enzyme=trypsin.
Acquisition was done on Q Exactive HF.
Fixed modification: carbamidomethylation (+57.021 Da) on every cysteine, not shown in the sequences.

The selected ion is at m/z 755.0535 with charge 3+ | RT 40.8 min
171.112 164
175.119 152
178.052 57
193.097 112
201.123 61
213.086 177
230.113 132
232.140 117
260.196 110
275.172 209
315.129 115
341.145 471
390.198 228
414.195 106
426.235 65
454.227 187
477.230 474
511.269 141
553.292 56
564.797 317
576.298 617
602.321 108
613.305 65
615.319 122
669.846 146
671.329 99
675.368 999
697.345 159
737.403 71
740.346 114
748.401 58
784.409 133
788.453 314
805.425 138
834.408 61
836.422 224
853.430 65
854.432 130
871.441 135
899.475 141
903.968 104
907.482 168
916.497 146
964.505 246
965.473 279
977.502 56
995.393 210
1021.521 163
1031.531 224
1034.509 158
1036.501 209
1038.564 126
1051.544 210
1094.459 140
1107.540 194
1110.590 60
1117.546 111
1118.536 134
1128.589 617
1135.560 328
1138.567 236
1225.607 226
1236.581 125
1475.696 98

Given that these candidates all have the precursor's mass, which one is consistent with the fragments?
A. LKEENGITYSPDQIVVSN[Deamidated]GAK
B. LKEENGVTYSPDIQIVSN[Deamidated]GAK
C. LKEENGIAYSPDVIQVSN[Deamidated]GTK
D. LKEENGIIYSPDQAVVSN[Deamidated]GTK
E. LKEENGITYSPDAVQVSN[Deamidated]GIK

LKEENGITYSPDQIVVSN[Deamidated]GAK, labeled A.

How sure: 0.98
Marked peaks: 171.112: int GI; 201.123: y2-NH3; 213.086: int PD; 230.113: y5-H2O++; 275.172: y3; 341.145: int PDQ; 390.198: y4; 414.195: int ENGI; 454.227: int PDQI; 477.230: y5; 564.797: y11++; 576.298: y6; 671.329: b6; 675.368: y7; 784.409: b7; 788.453: y8; 899.475: y9-NH3; 916.497: y9; 1031.531: y10; 1110.590: y11-H2O; 1117.546: b10-H2O; 1118.536: b10-NH3; 1128.589: y11; 1135.560: b10; 1475.696: b13